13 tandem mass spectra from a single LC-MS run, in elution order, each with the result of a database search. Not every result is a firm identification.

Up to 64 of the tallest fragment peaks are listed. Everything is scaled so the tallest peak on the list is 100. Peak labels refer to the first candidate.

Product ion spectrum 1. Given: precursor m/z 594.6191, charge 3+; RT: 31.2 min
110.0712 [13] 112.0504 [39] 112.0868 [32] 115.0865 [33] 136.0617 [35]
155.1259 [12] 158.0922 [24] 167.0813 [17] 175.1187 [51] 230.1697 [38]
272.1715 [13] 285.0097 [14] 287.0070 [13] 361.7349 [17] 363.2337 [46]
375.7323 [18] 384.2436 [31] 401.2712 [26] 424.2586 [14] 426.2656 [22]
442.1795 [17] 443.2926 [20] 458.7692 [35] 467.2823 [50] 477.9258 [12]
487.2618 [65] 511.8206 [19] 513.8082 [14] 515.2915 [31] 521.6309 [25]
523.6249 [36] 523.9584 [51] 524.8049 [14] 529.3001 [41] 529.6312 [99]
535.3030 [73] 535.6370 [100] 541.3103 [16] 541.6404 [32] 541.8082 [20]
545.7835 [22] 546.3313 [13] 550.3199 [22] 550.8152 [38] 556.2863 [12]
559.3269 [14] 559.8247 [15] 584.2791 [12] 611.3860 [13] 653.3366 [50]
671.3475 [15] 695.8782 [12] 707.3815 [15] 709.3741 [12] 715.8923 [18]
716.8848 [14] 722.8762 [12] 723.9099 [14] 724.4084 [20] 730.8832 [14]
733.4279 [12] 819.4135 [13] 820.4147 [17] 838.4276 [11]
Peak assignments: 175.1187 is y_1 | 487.2618 is y_5 | 443.2926 is b_2 | 611.3860 is b_4 | 384.2436 is b_5²⁺ | 158.0922 is y_1-NH3 | 556.2863 is y_6-H3PO4 | 653.3366 is y_7-H3PO4 | 426.2656 is b_2-NH3 | 375.7323 is b_5-NH3²⁺ | 424.2586 is b_6-NH3²⁺ | 467.2823 is b_7-H3PO4²⁺ | 112.0868 is immonium R-NH3 | 230.1697 is intact tag
Peptide: [TMT6plex]-GRPARPS[Phospho]PS[Phospho]PTGGR (prob. 98%)

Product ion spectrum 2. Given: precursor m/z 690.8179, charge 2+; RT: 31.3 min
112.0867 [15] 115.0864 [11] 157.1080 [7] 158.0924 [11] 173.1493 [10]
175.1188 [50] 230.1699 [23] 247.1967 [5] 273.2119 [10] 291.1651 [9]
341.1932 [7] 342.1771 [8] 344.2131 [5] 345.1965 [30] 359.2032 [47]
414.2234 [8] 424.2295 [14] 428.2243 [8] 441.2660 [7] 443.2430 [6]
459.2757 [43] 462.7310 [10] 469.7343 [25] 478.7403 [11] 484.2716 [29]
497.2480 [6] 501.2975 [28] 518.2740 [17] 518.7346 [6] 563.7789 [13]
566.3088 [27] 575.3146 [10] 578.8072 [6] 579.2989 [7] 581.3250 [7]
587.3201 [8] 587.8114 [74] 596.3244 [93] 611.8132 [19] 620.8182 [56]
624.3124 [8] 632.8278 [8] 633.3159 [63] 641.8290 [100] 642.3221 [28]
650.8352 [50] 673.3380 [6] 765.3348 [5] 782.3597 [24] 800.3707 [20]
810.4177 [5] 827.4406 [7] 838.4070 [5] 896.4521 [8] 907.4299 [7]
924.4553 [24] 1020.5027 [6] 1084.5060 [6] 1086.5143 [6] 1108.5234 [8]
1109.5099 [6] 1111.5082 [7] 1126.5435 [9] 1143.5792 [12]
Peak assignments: 175.1188 is y_1 | 359.2032 is y_3 | 345.1965 is b_1 | 501.2975 is b_2 | 428.2243 is b_5²⁺ | 157.1080 is y_1-H2O | 158.0924 is y_1-NH3 | 341.1932 is y_3-H2O | 342.1771 is y_3-NH3 | 782.3597 is y_7-H3PO4 | 469.7343 is y_8-H3PO4²⁺ | 484.2716 is b_2-NH3 | 581.3250 is b_3-NH3 | 838.4070 is b_5-NH3 | 924.4553 is b_6-H3PO4 | 462.7310 is b_6-H3PO4²⁺ | 641.8290 is p-H3PO4²⁺ | 112.0867 is immonium R-NH3 | 230.1699 is intact tag
Peptide: [TMT6plex]-DRPPC[Carbamidomethyl]S[Phospho]PSR (prob. 99%)

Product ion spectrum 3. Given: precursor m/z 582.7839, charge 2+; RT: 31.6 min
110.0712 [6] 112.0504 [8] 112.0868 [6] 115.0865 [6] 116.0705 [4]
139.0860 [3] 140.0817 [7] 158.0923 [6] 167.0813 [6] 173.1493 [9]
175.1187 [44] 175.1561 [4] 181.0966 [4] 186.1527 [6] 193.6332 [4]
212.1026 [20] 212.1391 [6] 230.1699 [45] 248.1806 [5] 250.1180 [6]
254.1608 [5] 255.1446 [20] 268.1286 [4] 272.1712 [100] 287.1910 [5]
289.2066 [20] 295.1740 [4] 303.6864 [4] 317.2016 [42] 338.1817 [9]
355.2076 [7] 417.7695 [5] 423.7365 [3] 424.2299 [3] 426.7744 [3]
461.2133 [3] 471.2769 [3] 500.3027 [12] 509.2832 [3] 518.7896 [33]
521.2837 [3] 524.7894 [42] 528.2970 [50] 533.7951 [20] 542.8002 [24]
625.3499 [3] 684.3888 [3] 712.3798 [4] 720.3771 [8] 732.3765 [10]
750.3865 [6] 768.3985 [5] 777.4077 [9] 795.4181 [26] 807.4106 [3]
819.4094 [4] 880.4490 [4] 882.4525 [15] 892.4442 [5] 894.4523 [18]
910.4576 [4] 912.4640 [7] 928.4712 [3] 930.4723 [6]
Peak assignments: 175.1187 is y_1 | 272.1712 is y_2 | 317.2016 is b_1 | 528.2970 is b_3 | 625.3499 is b_4 | 712.3798 is b_5 | 158.0923 is y_1-NH3 | 254.1608 is y_2-H2O | 255.1446 is y_2-NH3 | 355.2076 is y_3-H3PO4 | 750.3865 is y_7-H3PO4 | 795.4181 is b_6-H3PO4 | 289.2066 is a_1 | 500.3027 is a_3 | 684.3888 is a_5 | 533.7951 is p-H3PO4²⁺ | 212.1026 is int. PN | 112.0868 is immonium R-NH3 | 230.1699 is intact tag
Peptide: [TMT6plex]-SPNPST[Phospho]PR (prob. 99%)

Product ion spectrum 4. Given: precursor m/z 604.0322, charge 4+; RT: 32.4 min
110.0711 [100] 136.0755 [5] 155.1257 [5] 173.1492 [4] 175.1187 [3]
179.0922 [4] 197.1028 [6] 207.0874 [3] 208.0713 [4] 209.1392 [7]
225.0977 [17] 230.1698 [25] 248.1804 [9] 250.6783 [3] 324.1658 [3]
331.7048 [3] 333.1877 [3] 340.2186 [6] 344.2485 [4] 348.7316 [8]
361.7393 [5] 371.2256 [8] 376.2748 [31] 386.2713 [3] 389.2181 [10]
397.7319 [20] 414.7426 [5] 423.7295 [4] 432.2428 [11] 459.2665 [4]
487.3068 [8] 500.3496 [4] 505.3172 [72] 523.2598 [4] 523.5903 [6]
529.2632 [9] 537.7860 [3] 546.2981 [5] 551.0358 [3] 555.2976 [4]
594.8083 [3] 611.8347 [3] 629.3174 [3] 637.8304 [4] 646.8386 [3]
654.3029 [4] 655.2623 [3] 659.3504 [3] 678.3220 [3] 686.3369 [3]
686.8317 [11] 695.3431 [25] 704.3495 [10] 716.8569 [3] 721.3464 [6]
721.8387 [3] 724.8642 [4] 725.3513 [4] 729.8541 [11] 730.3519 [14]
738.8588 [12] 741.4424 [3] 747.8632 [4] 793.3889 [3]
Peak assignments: 376.2748 is y_1 | 505.3172 is y_2 | 741.4424 is y_4 | 371.2256 is y_4²⁺ | 386.2713 is b_1 | 340.2186 is b_3²⁺ | 397.7319 is b_4²⁺ | 487.3068 is y_2-H2O | 331.7048 is b_3-NH3²⁺ | 389.2181 is b_4-NH3²⁺ | 432.2428 is b_5-H3PO4²⁺ | 546.2981 is b_7-H3PO4²⁺ | 646.8386 is b_9-H3PO4²⁺ | 704.3495 is b_10-H3PO4²⁺ | 110.0711 is immonium H | 230.1698 is intact tag
Peptide: [TMT6plex]-RRHDS[Phospho]VENSDS[Phospho]HVEK[TMT6plex] (prob. 85%); [TMT6plex]-RRHDS[Phospho]VENS[Phospho]DSHVEK[TMT6plex] (prob. 10%)

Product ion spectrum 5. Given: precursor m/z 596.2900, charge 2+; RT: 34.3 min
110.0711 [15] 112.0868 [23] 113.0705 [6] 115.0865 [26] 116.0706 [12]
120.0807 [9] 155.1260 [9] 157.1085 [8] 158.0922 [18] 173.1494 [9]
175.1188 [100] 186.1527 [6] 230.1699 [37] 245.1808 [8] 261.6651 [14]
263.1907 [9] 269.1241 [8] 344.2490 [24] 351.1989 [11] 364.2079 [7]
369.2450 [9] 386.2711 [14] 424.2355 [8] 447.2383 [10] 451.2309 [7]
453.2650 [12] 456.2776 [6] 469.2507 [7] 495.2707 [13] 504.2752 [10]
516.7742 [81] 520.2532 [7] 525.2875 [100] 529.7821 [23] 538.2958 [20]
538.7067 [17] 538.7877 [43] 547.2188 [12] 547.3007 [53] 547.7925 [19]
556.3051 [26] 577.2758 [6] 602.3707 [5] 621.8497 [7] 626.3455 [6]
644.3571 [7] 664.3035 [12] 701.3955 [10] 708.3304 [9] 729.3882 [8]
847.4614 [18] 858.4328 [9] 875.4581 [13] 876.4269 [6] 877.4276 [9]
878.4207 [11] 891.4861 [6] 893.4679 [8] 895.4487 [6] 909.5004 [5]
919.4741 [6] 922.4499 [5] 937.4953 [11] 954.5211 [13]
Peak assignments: 175.1188 is y_1 | 451.2309 is y_3 | 386.2711 is b_1 | 157.1085 is y_1-H2O | 158.0922 is y_1-NH3 | 520.2532 is y_4-H3PO4 | 708.3304 is y_6-H3PO4 | 456.2776 is b_2-NH3 | 919.4741 is b_6-H3PO4 | 547.3007 is p-H3PO4²⁺ | 112.0868 is immonium R-NH3 | 120.0807 is immonium F | 230.1699 is intact tag
Peptide: [TMT6plex]-RSTS[Phospho]FER (prob. 80%)

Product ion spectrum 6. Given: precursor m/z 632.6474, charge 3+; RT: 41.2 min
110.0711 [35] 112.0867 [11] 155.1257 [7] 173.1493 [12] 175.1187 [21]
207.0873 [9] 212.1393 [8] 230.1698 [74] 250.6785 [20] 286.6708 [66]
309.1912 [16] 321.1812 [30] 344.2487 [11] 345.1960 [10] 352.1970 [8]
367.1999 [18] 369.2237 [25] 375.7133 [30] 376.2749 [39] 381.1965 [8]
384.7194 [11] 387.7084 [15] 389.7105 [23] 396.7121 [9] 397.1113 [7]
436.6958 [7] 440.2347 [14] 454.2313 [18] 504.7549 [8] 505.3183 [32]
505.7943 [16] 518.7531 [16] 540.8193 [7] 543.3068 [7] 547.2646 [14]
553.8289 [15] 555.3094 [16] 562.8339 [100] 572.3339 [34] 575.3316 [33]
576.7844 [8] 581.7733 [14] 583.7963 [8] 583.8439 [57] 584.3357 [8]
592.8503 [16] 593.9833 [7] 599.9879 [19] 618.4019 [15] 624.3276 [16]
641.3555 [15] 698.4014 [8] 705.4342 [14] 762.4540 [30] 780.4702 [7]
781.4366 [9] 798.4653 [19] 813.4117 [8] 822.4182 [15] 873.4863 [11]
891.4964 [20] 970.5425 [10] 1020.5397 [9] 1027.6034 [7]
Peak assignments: 376.2749 is y_1 | 505.3183 is y_2 | 618.4019 is y_3 | 705.4342 is y_4 | 762.4540 is y_5 | 891.4964 is y_6 | 1020.5397 is y_7 | 572.3339 is b_3 | 286.6708 is b_3²⁺ | 873.4863 is y_6-H2O | 555.3094 is b_3-NH3 | 641.3555 is b_4-H3PO4 | 321.1812 is b_4-H3PO4²⁺ | 389.7105 is b_5-H3PO4²⁺ | 454.2313 is b_6-H3PO4²⁺ | 518.7531 is b_7-H3PO4²⁺ | 547.2646 is b_8-H3PO4²⁺ | 599.9879 is p-H3PO4³⁺ | 110.0711 is immonium H | 112.0867 is immonium R-NH3 | 230.1698 is intact tag
Peptide: [TMT6plex]-RADS[Phospho]HEEGSLEK[TMT6plex] (prob. 99%)

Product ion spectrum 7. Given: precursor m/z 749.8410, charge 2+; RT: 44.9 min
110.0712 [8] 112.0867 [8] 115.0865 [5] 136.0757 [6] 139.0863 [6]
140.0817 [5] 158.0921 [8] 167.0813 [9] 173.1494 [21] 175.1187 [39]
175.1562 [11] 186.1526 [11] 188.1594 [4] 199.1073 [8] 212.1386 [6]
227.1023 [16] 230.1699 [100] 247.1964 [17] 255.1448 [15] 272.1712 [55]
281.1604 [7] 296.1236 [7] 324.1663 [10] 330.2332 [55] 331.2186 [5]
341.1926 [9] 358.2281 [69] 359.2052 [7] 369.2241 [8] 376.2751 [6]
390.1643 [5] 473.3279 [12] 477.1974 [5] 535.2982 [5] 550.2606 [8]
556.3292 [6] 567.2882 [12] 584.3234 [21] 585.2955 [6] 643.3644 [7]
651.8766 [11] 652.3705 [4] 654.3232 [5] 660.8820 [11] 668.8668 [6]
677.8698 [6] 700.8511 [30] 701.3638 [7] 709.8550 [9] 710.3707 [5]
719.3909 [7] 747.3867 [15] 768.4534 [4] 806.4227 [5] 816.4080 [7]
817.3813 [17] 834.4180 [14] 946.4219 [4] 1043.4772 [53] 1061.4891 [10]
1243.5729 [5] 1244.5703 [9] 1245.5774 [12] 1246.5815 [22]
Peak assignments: 175.1187 is y_1 | 272.1712 is y_2 | 358.2281 is b_1 | 584.3234 is b_3 | 747.3867 is b_4 | 834.4180 is b_5 | 158.0921 is y_1-NH3 | 255.1448 is y_2-NH3 | 341.1926 is y_3-H3PO4 | 654.3232 is y_6-H3PO4 | 946.4219 is y_8-H3PO4 | 816.4080 is b_5-H2O | 1043.4772 is b_7-NH3 | 330.2332 is a_1 | 556.3292 is a_3 | 719.3909 is a_4 | 806.4227 is a_5 | 700.8511 is p-H3PO4²⁺ | 199.1073 is int. PE-CO | 227.1023 is int. PE | 390.1643 is int. PEY | 477.1974 is int. PEYS | 112.0867 is immonium R-NH3 | 136.0757 is immonium Y | 230.1699 is intact tag
Peptide: [TMT6plex]-QPEYSPES[Phospho]PR (prob. 95%)

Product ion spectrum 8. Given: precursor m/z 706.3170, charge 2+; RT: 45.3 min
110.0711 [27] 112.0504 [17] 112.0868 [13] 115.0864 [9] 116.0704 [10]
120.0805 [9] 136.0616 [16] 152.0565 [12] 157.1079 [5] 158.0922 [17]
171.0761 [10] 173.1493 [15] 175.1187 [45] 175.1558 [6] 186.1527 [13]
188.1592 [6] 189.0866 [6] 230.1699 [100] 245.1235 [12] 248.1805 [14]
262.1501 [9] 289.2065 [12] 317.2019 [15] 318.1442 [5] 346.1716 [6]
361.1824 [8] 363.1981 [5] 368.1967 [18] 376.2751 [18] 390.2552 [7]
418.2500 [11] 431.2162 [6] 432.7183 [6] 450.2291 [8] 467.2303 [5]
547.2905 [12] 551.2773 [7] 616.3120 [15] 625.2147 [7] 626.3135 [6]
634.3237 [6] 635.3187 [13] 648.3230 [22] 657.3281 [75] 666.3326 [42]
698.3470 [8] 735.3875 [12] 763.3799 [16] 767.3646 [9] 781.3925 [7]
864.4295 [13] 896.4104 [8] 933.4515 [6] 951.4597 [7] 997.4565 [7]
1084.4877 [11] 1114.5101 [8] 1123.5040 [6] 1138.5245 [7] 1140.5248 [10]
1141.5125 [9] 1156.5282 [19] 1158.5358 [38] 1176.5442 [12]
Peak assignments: 175.1187 is y_1 | 262.1501 is y_2 | 363.1981 is y_3 | 450.2291 is y_4 | 551.2773 is y_5 | 698.3470 is y_6 | 317.2019 is b_1 | 418.2500 is b_2 | 547.2905 is b_3 | 157.1079 is y_1-H2O | 158.0922 is y_1-NH3 | 245.1235 is y_2-NH3 | 346.1716 is y_3-NH3 | 767.3646 is y_7-H3PO4 | 896.4104 is y_8-H3PO4 | 997.4565 is y_9-H3PO4 | 616.3120 is b_4-H3PO4 | 763.3799 is b_5-H3PO4 | 864.4295 is b_6-H3PO4 | 951.4597 is b_7-H3PO4 | 289.2065 is a_1 | 390.2552 is a_2 | 657.3281 is p-H3PO4²⁺ | 112.0868 is immonium R-NH3 | 120.0805 is immonium F | 230.1699 is intact tag
Peptide: [TMT6plex]-STES[Phospho]FTSTSR (prob. 80%); [TMT6plex]-STESFT[Phospho]STSR (prob. 15%)

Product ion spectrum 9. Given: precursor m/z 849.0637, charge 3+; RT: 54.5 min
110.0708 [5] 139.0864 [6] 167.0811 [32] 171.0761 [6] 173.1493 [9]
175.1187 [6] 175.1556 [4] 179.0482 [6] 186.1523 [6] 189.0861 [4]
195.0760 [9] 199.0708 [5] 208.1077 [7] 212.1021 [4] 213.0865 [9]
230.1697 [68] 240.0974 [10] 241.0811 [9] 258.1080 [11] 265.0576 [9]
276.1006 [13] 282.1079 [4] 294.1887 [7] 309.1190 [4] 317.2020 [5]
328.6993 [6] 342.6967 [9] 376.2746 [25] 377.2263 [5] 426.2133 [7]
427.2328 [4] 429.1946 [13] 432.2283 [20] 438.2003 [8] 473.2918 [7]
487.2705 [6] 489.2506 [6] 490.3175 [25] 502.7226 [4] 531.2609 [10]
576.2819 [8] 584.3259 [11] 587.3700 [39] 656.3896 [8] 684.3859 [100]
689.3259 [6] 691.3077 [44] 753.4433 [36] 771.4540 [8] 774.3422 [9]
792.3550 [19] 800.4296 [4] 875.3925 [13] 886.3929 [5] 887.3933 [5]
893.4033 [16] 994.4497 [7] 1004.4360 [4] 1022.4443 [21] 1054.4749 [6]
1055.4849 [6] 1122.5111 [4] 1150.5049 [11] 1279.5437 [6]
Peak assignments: 376.2746 is y_1 | 490.3175 is y_2 | 587.3700 is y_3 | 294.1887 is y_3²⁺ | 426.2133 is y_5²⁺ | 317.2020 is b_1 | 432.2283 is b_2 | 489.2506 is b_3 | 576.2819 is b_4 | 691.3077 is b_5 | 792.3550 is b_6 | 893.4033 is b_7 | 1022.4443 is b_8 | 1150.5049 is b_9 | 1279.5437 is b_10 | 473.2918 is y_2-NH3 | 656.3896 is y_4-H3PO4 | 328.6993 is y_4-H3PO4²⁺ | 753.4433 is y_5-H3PO4 | 377.2263 is y_5-H3PO4²⁺ | 531.2609 is y_7-NH3²⁺ | 689.3259 is y_10-H2O²⁺ | 774.3422 is b_6-H2O | 875.3925 is b_7-H2O | 1004.4360 is b_8-H2O | 994.4497 is a_8 | 1122.5111 is a_9 | 171.0761 is int. ST-H2O | 189.0861 is int. ST | 212.1021 is int. PN | 240.0974 is int. EQ-H2O | 258.1080 is int. EQ | 265.0576 is int. PS[Phospho] | 230.1697 is intact tag
Peptide: [TMT6plex]-SDGSDTTEQESTNLPS[Phospho]PNK[TMT6plex] (prob. 99%)

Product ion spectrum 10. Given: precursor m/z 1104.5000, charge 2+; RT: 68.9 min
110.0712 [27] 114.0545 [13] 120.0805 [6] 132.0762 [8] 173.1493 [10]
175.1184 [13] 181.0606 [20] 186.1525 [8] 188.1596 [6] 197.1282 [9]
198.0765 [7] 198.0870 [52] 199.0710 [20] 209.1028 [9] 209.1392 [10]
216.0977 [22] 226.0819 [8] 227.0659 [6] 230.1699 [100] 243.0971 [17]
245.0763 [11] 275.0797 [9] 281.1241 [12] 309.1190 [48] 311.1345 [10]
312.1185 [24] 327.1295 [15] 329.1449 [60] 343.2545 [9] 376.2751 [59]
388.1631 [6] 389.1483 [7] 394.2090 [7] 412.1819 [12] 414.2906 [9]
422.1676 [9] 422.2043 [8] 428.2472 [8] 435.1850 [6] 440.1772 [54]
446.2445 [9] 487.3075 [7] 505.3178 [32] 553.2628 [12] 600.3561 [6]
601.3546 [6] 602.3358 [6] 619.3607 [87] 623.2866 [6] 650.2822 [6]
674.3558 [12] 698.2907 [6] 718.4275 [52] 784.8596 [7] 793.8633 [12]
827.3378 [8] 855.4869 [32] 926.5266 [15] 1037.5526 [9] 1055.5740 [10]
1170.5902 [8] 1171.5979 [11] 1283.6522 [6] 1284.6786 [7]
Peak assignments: 376.2751 is y_1 | 505.3178 is y_2 | 619.3607 is y_3 | 718.4275 is y_4 | 855.4869 is y_5 | 926.5266 is y_6 | 1055.5740 is y_7 | 1170.5902 is y_8 | 114.0545 is b_1 | 243.0971 is b_2 | 487.3075 is y_2-H2O | 601.3546 is y_3-H2O | 602.3358 is y_3-NH3 | 1037.5526 is y_7-H2O | 312.1185 is b_3-H3PO4 | 440.1772 is b_4-H3PO4 | 553.2628 is b_5-H3PO4 | 827.3378 is b_7-H3PO4 | 209.1028 is int. AH | 227.0659 is int. DE-H2O | 245.0763 is int. DE | 275.0797 is int. NC[Carbamidomethyl] | 388.1631 is int. LNC[Carbamidomethyl] | 389.1483 is int. C[Carbamidomethyl]LD | 110.0712 is immonium H | 230.1699 is intact tag | 1171.5979 is y_8 isotope
Peptide: [Acetyl]-AES[Phospho]QLNC[Carbamidomethyl]LDEAHVNEK[TMT6plex] (prob. 99%)

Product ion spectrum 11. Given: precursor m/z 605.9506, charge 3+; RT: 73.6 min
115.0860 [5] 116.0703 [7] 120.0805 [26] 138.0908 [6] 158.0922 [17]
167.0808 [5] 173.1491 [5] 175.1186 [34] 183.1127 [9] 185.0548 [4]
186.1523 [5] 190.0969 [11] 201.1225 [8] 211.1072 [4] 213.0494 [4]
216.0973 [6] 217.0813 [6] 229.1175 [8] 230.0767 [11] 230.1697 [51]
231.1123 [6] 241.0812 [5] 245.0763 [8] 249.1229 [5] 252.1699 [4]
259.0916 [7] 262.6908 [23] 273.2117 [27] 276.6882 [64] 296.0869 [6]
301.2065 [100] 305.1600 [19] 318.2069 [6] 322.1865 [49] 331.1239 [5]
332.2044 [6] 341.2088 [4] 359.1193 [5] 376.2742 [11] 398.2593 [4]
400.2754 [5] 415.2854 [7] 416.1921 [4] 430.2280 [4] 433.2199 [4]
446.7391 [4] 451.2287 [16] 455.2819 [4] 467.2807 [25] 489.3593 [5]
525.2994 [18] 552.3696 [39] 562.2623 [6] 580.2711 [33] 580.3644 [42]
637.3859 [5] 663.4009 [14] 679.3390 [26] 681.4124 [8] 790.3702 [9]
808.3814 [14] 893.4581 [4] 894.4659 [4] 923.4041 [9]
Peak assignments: 175.1186 is y_1 | 322.1865 is y_2 | 451.2287 is y_3 | 580.2711 is y_4 | 679.3390 is y_5 | 808.3814 is y_6 | 923.4041 is y_7 | 301.2065 is b_1 | 398.2593 is b_2 | 158.0922 is y_1-NH3 | 305.1600 is y_2-NH3 | 433.2199 is y_3-H2O | 562.2623 is y_4-H2O | 790.3702 is y_6-H2O | 467.2807 is b_3-H3PO4 | 580.3644 is b_4-H3PO4 | 681.4124 is b_5-H3PO4 | 273.2117 is a_1 | 201.1225 is int. EV-CO | 211.1072 is int. EV-H2O | 216.0973 is int. TN | 217.0813 is int. DE-CO | 229.1175 is int. EV | 230.0767 is int. ND | 241.0812 is int. EE-H2O | 245.0763 is int. DE | 259.0916 is int. EE | 331.1239 is int. TND | 359.1193 is int. NDE | 120.0805 is immonium F | 230.1697 is intact tag
Peptide: [TMT6plex]-APS[Phospho]LTNDEVEEFR (prob. 98%)

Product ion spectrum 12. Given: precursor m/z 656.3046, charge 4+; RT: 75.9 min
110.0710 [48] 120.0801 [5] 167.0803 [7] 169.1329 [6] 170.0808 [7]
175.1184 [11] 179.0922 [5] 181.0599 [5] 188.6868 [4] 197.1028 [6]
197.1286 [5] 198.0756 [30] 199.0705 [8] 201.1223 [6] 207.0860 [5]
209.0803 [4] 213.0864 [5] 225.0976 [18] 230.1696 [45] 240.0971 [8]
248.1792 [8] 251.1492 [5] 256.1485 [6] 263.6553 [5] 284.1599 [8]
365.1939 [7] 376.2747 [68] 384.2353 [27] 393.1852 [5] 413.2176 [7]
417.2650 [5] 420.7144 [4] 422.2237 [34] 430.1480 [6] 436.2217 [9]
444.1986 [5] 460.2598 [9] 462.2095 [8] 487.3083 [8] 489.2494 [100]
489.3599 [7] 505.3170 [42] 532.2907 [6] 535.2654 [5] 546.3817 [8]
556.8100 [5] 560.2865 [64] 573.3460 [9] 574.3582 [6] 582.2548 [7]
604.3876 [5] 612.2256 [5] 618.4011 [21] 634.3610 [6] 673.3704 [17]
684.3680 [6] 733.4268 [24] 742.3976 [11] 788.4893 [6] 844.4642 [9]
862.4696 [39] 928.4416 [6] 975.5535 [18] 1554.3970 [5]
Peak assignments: 376.2747 is y_1 | 505.3170 is y_2 | 618.4011 is y_3 | 733.4268 is y_4 | 862.4696 is y_5 | 975.5535 is y_6 | 556.8100 is y_7²⁺ | 489.2494 is b_3 | 560.2865 is b_4 | 673.3704 is b_5 | 487.3083 is y_2-H2O | 844.4642 is y_5-H2O | 684.3680 is y_10-H3PO4²⁺ | 742.3976 is b_6-H3PO4 | 532.2907 is a_4 | 197.1028 is int. SH-CO | 207.0860 is int. SH-H2O | 225.0976 is int. SH | 251.1492 is int. HI | 110.0710 is immonium H | 230.1696 is intact tag
Peptide: [TMT6plex]-GSDALS[Phospho]ETSS[Phospho]VSHIEDLEK[TMT6plex] (prob. 40%); [TMT6plex]-GSDALS[Phospho]ETSSVS[Phospho]HIEDLEK[TMT6plex] (prob. 20%); [TMT6plex]-GSDALS[Phospho]ET[Phospho]SSVSHIEDLEK[TMT6plex] (prob. 5%); [TMT6plex]-GSDALS[Phospho]ETS[Phospho]SVSHIEDLEK[TMT6plex] (prob. 5%)

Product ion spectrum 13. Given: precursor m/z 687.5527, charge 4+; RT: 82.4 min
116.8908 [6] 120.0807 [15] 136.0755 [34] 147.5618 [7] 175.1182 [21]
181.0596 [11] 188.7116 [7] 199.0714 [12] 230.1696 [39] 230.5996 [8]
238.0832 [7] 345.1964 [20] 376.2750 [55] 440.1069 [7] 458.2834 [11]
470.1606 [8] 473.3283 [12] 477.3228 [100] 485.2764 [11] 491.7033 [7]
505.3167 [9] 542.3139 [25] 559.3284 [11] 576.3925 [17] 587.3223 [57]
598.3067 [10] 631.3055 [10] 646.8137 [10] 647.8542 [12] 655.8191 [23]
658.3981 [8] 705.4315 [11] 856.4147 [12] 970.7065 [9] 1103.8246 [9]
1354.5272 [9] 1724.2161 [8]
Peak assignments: 376.2750 is y_1 | 477.3228 is y_2 | 576.3925 is y_3 | 705.4315 is y_4 | 345.1964 is b_1 | 458.2834 is b_2 | 587.3223 is b_3 | 559.3284 is a_3 | 136.0755 is immonium Y | 230.1696 is intact tag
Peptide: [TMT6plex]-DIEVLS[Phospho]EDT[Phospho]DYEEDEVTK[TMT6plex] (prob. 50%); [TMT6plex]-DIEVLS[Phospho]EDTDY[Phospho]EEDEVTK[TMT6plex] (prob. 30%); [TMT6plex]-DIEVLSEDT[Phospho]DY[Phospho]EEDEVTK[TMT6plex] (prob. 10%)

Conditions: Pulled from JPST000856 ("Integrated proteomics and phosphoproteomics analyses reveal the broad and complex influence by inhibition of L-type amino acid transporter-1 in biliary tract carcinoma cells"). Sample: Homo sapiens. Proteolysis: trypsin. Spectra were acquired on Q Exactive.